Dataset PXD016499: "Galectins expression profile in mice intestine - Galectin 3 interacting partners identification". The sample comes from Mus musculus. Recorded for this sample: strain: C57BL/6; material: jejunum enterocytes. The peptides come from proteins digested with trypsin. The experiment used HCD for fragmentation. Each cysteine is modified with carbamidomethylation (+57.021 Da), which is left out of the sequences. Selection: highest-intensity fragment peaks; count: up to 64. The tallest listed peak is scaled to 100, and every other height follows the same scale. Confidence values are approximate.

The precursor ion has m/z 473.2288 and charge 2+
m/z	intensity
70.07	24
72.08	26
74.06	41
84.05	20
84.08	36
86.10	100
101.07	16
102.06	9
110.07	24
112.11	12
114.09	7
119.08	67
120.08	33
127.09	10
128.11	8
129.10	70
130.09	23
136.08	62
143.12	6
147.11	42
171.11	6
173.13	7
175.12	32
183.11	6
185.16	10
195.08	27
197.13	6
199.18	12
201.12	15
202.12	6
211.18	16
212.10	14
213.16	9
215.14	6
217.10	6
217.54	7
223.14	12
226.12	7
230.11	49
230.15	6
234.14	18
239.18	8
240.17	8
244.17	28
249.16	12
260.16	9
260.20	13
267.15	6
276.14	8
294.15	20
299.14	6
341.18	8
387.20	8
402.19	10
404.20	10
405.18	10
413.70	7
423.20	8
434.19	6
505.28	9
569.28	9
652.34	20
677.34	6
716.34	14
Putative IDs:
1. TQFFQM[Oxidation]K (99%)
Precursor error: +0.5 ppm
Backbone bonds with an ion: 4 of 6
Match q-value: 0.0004
Protein: Interferon induced protein with tetratricopeptide repeats 1B like 2 (Ifit1bl2, Q3U687)
Position in protein: 295-301
Order not shown by the fragments: T1-Q2, F4-Q5
Annotated peaks: 147.11: y1, 294.15: y2, 569.28: y4, 716.34: y5, 230.11: b2, 129.10: y1-H2O, 130.09: y1-NH3, 230.15: y2-CH4SO, 276.14: y2-H2O, 404.20: y3-H2O, 405.18: y3-NH3, 505.28: y4-CH4SO, 652.34: y5-CH4SO, 212.10: b2-H2O, 74.06: a1, 202.12: a2, 423.20: int. QFF, 84.05: imm. Q-NH3, 84.08: imm. K-NH3, 101.07: imm. Q, 120.08: imm. F